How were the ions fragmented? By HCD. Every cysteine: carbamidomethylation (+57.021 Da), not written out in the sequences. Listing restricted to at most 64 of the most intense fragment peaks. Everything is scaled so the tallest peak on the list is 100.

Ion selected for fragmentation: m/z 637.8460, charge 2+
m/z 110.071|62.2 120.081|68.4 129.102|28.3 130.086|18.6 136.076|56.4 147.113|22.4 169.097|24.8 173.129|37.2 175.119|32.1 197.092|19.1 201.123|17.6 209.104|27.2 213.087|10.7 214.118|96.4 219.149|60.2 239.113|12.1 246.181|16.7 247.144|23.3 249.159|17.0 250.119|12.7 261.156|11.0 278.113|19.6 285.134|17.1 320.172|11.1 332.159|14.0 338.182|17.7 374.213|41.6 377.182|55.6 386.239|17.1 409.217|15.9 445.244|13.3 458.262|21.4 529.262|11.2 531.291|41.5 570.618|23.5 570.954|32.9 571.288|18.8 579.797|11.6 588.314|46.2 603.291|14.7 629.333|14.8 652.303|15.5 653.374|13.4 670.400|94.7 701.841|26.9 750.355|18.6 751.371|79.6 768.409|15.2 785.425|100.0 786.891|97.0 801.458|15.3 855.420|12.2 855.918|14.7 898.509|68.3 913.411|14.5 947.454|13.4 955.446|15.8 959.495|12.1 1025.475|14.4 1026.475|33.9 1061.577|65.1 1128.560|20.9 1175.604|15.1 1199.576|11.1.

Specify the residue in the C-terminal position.
Lysine [K].

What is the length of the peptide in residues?
It contains 11 residues.

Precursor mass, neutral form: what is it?
The expression (m/z − 1.00728) × 2 evaluates to 1273.677 Da.

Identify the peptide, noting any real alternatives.
VNYIDQRPAAK
ID confidence: near certain

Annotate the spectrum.
y7 785.425, b2 214.118, y6 670.400, y8 898.509, y9 1061.577, immonium Y 136.076, b3 377.182, y10++ 588.314, y9++ 531.291, y1-H2O 129.102, internal-PA 169.097, y1 147.113, internal-NY 278.113, b2-NH3 197.092, y1-NH3 130.086, y2-NH3 201.123, y4 386.239, precursor-NH3++ 629.333, y6-NH3 653.374, internal-NY-CO 250.119, y10-NH3++ 579.797

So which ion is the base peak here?
That peak, m/z 785.425, is y7: the last 7 residues (DQRPAAK), charge 1+.